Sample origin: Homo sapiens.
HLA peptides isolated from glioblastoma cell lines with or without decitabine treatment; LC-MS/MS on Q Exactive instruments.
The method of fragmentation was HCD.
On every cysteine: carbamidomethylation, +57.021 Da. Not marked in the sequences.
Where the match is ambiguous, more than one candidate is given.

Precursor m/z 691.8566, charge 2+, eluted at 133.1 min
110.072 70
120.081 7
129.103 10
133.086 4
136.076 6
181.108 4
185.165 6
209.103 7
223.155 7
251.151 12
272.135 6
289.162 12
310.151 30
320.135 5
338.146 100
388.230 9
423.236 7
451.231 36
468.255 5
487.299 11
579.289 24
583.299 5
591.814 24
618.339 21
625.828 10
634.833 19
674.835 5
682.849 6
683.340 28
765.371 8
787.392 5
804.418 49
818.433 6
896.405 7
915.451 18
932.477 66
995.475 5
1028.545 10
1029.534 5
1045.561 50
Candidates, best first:
1) [Acetyl]-SAHLQWMVVRN	99%
Theoretical neutral mass: 1381.6925 Da; Mass error: +4.5 ppm; Matched intensity: 89%; Backbone bonds with an ion: 9 of 10; Species: Homo sapiens
What each peak is: y2 = 289.162, y3 = 388.230, y4 = 487.299, y5 = 618.339, y6 = 804.418, y7 = 932.477, y8 = 1045.561, y9++ = 591.814, b3 = 338.146, b4 = 451.231, b5 = 579.289, b6 = 765.371, b7 = 896.405, b8 = 995.475, b10++ = 625.828, y2-NH3 = 272.135, y6-NH3 = 787.392, y7-NH3 = 915.451, y9-NH3++ = 583.299, b3-H2O = 320.135, a3 = 310.151, a4 = 423.236, p-H2O++ = 682.849, p-NH3++ = 683.340, internal-AH-CO = 181.108, internal-AH = 209.103, internal-HL-CO = 223.155, internal-HL = 251.151, imm. H = 110.072